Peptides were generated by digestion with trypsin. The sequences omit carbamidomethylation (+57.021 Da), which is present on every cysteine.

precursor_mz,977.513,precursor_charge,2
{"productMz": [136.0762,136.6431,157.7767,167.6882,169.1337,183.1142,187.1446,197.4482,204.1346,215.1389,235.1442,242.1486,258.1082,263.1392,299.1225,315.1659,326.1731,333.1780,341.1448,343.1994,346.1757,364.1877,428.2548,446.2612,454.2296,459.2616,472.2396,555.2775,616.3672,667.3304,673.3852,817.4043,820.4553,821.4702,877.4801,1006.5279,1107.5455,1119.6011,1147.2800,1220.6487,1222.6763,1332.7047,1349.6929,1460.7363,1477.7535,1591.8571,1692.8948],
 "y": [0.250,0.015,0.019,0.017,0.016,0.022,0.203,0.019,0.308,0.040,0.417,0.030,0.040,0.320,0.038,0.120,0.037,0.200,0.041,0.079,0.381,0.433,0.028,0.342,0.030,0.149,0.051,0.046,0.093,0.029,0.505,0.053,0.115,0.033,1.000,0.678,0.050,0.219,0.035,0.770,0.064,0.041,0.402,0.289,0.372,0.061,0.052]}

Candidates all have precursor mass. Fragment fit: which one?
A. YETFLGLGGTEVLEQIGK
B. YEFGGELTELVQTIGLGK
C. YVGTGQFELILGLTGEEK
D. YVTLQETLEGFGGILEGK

(D)
b and y ions that find a matching peak: 1 for A, 1 for B, 1 for C and 14 for D.

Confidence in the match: firm, 99%
Identified fragments: 136.0762 -> immonium Y | 187.1446 -> TL-CO internal | 204.1346 -> y2 | 215.1389 -> TL internal | 235.1442 -> a2 | 242.1486 -> LQ internal | 258.1082 -> QE internal | 263.1392 -> b2 | 315.1659 -> y3-H2O | 333.1780 -> y3 | 343.1994 -> TLQ internal | 346.1757 -> b3-H2O | 364.1877 -> b3 | 428.2548 -> y4-H2O | 446.2612 -> y4 | 459.2616 -> b4-H2O | 472.2396 -> TLQE internal | 616.3672 -> y6 | 673.3852 -> y7 | 817.4043 -> b7-H2O | 820.4553 -> y8 | 877.4801 -> y9 | 1006.5279 -> y10 | 1119.6011 -> y11 | 1220.6487 -> y12 | 1349.6929 -> y13 | 1460.7363 -> y14-NH3 | 1477.7535 -> y14